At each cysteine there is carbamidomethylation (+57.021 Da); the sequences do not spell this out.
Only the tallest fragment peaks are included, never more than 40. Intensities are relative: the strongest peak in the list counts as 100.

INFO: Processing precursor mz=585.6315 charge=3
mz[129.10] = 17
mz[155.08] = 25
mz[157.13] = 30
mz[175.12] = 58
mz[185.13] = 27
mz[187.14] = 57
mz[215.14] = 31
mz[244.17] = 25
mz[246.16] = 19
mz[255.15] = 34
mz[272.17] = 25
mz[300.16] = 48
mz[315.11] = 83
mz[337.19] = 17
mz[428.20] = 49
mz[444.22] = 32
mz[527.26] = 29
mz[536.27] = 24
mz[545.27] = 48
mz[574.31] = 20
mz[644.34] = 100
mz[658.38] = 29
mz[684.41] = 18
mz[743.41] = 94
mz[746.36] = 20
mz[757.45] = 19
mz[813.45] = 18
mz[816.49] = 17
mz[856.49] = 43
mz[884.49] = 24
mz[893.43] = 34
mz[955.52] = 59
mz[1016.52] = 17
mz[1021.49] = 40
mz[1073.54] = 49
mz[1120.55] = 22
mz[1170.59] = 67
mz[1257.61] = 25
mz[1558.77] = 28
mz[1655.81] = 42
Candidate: VPGLMHVQFGDYHVR
P(correct): 99%
Modifications: none; Chemical formula: C80H119N23O20S; Theoretical neutral mass: 1753.8722 Da; Precursor error: +0.2 ppm; Share of listed intensity explained: 20%; Backbone bonds with an ion: 9 of 14; From protein: Inositol-3-phosphate synthase (ino1, A0ABY3Z214); Residues: 34-48; Measured neutral mass: 1753.873 Da; Residues the ladder does not order: G3-M5, G10-D11, Y12-V14
Marked peaks:
ion	m/z
y1	175.12
y4	574.31
y6	746.36
y7	893.43
y8	1021.49
y9	1120.55
y10	1257.61
y13	1558.77
y14	1655.81

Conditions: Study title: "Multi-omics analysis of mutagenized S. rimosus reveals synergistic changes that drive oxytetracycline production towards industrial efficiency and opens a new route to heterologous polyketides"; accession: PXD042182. Species sampled: Streptomyces rimosus subsp. rimosus. Sample conditions: material: cells. The digestion used trypsin. Spectra from Q Exactive HF. These are deconvoluted peaks, so an ion of higher charge, the precursor included, can appear at its 1+ m/z.